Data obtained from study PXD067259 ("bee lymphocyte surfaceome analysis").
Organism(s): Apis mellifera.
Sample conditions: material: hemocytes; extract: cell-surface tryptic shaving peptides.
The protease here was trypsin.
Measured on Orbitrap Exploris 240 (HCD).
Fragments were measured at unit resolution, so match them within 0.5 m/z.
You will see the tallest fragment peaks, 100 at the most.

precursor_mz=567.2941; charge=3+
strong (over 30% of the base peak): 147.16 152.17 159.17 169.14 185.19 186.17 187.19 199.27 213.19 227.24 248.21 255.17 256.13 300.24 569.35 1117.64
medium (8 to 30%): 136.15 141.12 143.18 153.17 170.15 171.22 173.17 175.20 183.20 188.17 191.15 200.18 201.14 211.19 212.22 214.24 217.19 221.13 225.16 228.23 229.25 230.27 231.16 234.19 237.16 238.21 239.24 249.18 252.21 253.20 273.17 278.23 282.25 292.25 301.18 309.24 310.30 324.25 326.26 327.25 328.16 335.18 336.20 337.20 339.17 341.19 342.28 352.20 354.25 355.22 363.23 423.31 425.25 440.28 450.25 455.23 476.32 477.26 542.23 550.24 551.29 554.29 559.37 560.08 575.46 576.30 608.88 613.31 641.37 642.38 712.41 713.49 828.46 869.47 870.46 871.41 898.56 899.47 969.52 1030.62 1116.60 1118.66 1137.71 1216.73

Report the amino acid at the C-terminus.
The residue is lysine (K).

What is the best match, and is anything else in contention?
1. GQSVIVSMADHVLDTK (secure)

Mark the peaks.
- y1+, 147.16
- y2+, 248.21
- y3+, 363.23
- y4+, 476.32
- y5+, 575.46
- y6+, 712.41
- y8+, 898.56
- y8+++, 300.24
- y10+, 1116.60
- b2+, 186.17
- b3+, 273.17
- b2-NH3+, 169.14
- b3-H2O+, 255.17
- b4-H2O+, 354.25

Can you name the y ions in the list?
y1, y2, y3, y4, y5, y6, y8 and y10.

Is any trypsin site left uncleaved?
No, none.